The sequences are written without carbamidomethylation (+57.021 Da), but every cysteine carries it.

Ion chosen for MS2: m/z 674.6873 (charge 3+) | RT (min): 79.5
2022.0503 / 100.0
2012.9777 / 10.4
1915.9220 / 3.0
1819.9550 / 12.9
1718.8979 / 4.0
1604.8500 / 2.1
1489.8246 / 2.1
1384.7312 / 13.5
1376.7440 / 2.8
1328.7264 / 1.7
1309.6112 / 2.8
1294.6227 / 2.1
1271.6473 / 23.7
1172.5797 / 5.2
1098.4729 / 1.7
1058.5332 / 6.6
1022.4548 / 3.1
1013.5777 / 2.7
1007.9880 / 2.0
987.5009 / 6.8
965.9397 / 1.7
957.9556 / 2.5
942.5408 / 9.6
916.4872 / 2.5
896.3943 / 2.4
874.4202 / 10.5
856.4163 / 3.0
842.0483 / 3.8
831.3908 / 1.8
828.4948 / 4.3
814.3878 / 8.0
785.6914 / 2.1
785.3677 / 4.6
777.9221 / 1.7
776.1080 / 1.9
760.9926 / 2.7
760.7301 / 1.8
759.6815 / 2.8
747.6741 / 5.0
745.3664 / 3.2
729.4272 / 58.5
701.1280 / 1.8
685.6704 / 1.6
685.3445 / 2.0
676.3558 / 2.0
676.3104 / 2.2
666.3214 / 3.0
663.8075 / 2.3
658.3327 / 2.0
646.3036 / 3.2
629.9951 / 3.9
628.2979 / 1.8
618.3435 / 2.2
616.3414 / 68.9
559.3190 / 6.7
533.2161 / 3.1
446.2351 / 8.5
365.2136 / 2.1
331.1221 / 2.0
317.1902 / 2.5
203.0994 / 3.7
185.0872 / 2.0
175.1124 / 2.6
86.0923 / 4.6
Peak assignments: 317.19 y3 +AAR, 446.24 y4 +E, 559.32 y5 +I, 616.34 y6 +G, 729.43 y7 +L, 365.21 y7^2+, 828.49 y8 +V, 942.54 y9 +N, 1013.58 y10 +A, 1376.74 y13 +VE[+21.9819]I, 1489.82 y14 +I, 1604.85 y15 +D, 1718.90 y16 +N, 1819.96 y17 +T, 203.10 b2 +TT, 533.22 b5 +TND, 646.30 b6 +I, 745.37 b7 +V, 896.39 b8 +E[+21.9819], 628.30 b6-H2O, 2022.05 p, 331.12 internal TND
ID: TTTNDIVEIANVLGIEAAR plus a sodium ion in place of a proton (+21.982 Da), site not determined
Estimated confidence: 90%
From protein: DNA-directed RNA polymerase subunit Rpo1C (rpo1C, A0A1R4A8L7)
Residues: 401-419
Measured neutral mass: 2021.040 Da

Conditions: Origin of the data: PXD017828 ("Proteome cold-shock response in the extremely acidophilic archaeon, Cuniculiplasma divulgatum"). The sample was taken from Cuniculiplasma divulgatum. The study asks how the acidophilic archaeon Cuniculiplasma divulgatum responds to a short cold shock. Triplicate exponential cultures grown at 37 °C were split; one half was placed at 0 °C for 3 h while the other half stayed at 37 °C, and intracellular proteomes were compared by label-free quantification. Sample conditions: strain: S5 (JCM 30642T); material: cells; medium: modified DSMZ medium 88. The digesting enzyme was trypsin.